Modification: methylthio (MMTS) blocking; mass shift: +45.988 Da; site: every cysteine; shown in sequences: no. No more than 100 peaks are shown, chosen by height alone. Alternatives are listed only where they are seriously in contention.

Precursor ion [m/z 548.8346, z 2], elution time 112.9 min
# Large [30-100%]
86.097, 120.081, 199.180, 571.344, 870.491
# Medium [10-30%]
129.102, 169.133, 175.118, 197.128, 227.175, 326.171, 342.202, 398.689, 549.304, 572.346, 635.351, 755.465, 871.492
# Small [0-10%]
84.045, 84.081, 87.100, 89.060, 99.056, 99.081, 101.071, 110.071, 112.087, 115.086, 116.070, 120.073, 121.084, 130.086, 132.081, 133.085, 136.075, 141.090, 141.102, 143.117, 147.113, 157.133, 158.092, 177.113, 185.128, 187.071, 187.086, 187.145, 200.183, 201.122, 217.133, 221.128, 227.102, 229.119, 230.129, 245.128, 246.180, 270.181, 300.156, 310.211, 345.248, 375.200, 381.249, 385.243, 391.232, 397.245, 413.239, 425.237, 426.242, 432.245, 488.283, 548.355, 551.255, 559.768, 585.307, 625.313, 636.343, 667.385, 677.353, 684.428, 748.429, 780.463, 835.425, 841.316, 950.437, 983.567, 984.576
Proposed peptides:
1. LLDAIPEVVK, near certain
Calculated mass: 1095.6540 Da; Precursor error: +0.6 ppm; Matched intensity: 61%; Protein match: Pyruvate decarboxylase isozyme 2 (PDC5, P16467); Position in protein: 333-342; Species: Saccharomyces cerevisiae; Residues whose order the peaks leave open: P6-E7
Peak annotations:
ion	m/z
y1	147.113
y2	246.180
y3	345.248
y5	571.344
y6	684.428
y7	755.465
y8	870.491
y9	983.567
b2	227.175
b3	342.202
b4	413.239
y1-H2O	129.102
y1-NH3	130.086
a2	199.180
a4	385.243
internal AI-CO	157.133
internal AI	185.128
internal DA	187.071
internal LD-CO	201.122
internal PE	227.102
internal LD	229.119
internal LDA	300.156
internal PEV	326.171
internal PEVV	425.237
imm. E-H2O	84.045
imm. K-NH3	84.081
imm. L/I	86.097
imm. L/I isotope	87.100
a2 isotope	200.183
internal PEVV isotope	426.242
y5 isotope	572.346
y8 isotope	871.492
y9 isotope	984.576

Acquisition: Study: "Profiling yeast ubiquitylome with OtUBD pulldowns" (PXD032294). Derived from Saccharomyces cerevisiae. Digestion enzyme: trypsin. Instrument: Q Exactive.